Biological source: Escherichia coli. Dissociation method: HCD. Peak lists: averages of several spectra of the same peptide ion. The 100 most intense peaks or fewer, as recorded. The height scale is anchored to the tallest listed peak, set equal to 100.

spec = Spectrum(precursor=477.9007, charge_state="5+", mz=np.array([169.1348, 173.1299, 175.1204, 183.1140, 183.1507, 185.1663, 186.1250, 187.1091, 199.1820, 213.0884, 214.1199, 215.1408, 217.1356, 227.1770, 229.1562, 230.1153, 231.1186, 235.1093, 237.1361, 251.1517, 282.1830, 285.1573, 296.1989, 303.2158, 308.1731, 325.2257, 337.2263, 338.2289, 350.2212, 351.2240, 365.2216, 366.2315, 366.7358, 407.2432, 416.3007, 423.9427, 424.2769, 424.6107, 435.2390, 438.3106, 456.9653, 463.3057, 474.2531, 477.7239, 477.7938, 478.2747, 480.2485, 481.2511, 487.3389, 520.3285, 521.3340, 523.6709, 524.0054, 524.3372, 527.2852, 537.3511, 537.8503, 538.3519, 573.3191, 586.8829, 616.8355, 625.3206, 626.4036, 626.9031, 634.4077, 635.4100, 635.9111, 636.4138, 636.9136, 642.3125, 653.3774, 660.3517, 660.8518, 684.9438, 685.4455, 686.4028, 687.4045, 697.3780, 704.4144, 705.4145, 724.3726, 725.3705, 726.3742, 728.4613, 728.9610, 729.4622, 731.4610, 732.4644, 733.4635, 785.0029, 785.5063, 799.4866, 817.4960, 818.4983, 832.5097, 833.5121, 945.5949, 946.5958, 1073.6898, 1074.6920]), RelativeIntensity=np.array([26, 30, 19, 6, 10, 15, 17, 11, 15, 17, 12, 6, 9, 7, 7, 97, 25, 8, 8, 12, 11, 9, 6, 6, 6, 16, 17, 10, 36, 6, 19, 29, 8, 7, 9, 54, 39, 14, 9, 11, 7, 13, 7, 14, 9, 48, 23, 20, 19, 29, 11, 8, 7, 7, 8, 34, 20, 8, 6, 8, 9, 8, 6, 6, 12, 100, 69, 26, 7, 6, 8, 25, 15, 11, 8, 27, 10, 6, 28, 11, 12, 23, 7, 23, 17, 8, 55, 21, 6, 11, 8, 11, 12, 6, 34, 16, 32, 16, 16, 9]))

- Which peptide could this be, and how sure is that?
  IVHLGPSLLSVPVKLTPFALKR
Probability: 99%
Close rivals: none

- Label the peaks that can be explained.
  635.4100 -> y11^2, 635.9111 -> y11^2 iso1, 731.4610 -> y6, 423.9427 -> y11^3, 424.2769 -> y11^3 iso1, 350.2212 -> b3, 537.3511 -> y9^2, 832.5097 -> y7, 945.5949 -> y8, 366.2315 -> y6^2, 520.3285 -> b5, 704.4144 -> b7, 686.4028 -> b7-H2O, 636.4138 -> PVKLTP internal, 728.4613 -> y13^2, 732.4644 -> y6 iso1, 537.8503 -> y9^2 iso1, 175.1204 -> y1, 487.3389 -> y4, 728.9610 -> y13^2 iso1, 946.5958 -> y8 iso1, 325.2257 -> PVK internal, 833.5121 -> y7 iso1, 1073.6898 -> y9, 199.1820 -> LL-CO internal, 185.1663 -> a2, 424.6107 -> y11^3 iso2, 463.3057 -> b4, 817.4960 -> b8, 634.4077 -> y5, 251.1517 -> HL internal, 438.3106 -> PVKL internal, 521.3340 -> b5 iso1, 705.4145 -> b7 iso1, 799.4866 -> b8-H2O, 684.9438 -> y12^2, 785.0029 -> y14^2, 187.1091 -> SV internal, 687.4045 -> b7-H2O iso1, 416.3007 -> y3, 1074.6920 -> y9 iso1, 785.5063 -> y14^2 iso1, 366.7358 -> y6^2 iso1, 586.8829 -> y10^2, 729.4622 -> y13^2 iso2, 237.1361 -> VH internal, 685.4455 -> y12^2 iso1, 523.6709 -> y14^3, 538.3519 -> y9^2 iso2, 524.3372 -> y14^3 iso2, 524.0054 -> y14^3 iso1, 407.2432 -> VHLG internal, 456.9653 -> y12^3, 227.1770 -> LL internal, 626.4036 -> y11-H2O^2, 733.4635 -> y6 iso2, 818.4983 -> b8 iso1, 296.1989 -> VPV internal, 626.9031 -> y11-H2O^2 iso1, 215.1408 -> LT internal, 351.2240 -> b3 iso1, 303.2158 -> y2, 308.1731 -> HLG internal

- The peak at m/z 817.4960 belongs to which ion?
  You are looking at b8 at m/z 817.4960, which corresponds to the first 8 residues (IVHLGPSL), charge 1+.

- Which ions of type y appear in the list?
  y1, y2, y3, y4, y5, y6, y7, y8, y9, y10, y11, y12, y13 and y14.

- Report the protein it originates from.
  Ubiquinone biosynthesis accessory factor UbiT (ubiT, P64599), residues 9 to 30.

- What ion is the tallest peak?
  The peak at m/z 635.4100 is the ion y11^2, which here means the last 11 residues (PVKLTPFALKR), charge 2+.